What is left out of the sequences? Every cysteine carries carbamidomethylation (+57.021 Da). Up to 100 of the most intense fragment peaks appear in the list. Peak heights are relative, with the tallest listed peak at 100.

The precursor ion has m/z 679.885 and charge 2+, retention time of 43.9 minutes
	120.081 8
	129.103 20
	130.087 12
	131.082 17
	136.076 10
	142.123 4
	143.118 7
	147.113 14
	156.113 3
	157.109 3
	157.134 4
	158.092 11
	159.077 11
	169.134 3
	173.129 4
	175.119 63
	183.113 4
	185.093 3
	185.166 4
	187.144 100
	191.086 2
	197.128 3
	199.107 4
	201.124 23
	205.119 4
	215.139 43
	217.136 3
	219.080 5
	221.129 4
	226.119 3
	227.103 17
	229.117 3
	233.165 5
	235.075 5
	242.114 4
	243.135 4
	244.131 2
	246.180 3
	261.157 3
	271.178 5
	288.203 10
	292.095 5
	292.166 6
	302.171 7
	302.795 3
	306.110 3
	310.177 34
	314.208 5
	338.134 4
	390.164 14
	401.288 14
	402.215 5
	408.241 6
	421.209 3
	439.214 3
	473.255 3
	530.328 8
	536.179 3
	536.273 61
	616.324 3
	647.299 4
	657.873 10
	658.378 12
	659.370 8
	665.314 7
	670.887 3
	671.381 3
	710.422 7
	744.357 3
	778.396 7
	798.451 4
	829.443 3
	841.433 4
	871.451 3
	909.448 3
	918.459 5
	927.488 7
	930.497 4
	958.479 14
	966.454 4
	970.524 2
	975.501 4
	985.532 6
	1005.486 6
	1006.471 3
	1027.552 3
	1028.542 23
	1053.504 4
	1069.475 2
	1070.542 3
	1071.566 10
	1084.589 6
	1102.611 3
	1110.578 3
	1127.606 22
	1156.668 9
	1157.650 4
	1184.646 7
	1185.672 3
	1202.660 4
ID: TIVTEREELLR (almost certain)
Modified residues: none; Formula: C58H103N17O20; Calculated mass: 1357.7565 Da; Explained intensity: 46%; Bond coverage: 8 of 10; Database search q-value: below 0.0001; Protein match: Lipoyl synthase (lipA, B4EV01); Protein positions: 26-36; Order not fixed by the main ion series: T1-I2, T4-E5
Peak identities:
  187.14 a2
  175.12 y1
  215.14 b2
  201.12 int VT
  1028.54 y8-NH3
  1127.61 y9-NH3
  958.48 b8
  401.29 y3
  158.09 y1-NH3
  1071.57 b9
  288.20 y2
  530.33 y4
  659.37 y5
  1184.65 b10
  927.49 y7-NH3
  408.24 y6^2
  271.18 y2-NH3
  314.21 b3
  243.14 int EL
  173.13 int VT-CO
  798.45 y6-NH3
  183.11 int VT-H2O
  197.13 b2-H2O
  829.44 b7
  1027.55 y8-H2O
  670.89 precursor-H2O^2
  157.11 y1-H2O
Likely also present: SAM[+15.9949]SGMLEPEYK [z=2] - y1 147.11, b2 159.08, b3 306.11, y2 310.18, y4 536.27, y5 665.31, y6 778.40, y8 966.45

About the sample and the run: Organisms in this study: Candida albicans and Proteus mirabilis HI4320. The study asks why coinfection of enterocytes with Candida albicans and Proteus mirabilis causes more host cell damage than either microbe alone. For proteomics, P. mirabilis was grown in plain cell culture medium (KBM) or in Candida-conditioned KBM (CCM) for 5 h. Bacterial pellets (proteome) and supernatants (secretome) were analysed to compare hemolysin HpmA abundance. Sample details: strain: HI4320; medium: KBM cell culture medium; treatment: none (unconditioned medium); time: 5 h. Digestion was done with trypsin. Acquisition instrument: Q Exactive HF.